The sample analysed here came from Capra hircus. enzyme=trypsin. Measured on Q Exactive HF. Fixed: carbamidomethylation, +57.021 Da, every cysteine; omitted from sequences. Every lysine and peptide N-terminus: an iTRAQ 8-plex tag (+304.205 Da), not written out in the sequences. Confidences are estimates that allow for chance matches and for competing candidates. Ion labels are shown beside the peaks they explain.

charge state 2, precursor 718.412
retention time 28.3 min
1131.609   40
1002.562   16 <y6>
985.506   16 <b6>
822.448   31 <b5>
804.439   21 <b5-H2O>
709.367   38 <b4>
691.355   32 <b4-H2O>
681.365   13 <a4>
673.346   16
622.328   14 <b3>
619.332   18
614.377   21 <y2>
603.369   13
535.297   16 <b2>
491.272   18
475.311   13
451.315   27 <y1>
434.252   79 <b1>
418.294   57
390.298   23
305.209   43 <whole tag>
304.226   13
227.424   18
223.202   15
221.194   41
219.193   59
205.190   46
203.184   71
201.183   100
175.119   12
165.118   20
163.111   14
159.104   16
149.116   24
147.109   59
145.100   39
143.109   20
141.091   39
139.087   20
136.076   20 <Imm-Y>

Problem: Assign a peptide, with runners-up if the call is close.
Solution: ETSSLYK, high, 99%

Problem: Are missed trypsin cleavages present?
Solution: The peptide contains none.

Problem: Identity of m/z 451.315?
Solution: The m/z 451.315 peak is y1, meaning the last residue (K), charge 1+.

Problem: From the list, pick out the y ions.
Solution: y1, y2 and y6.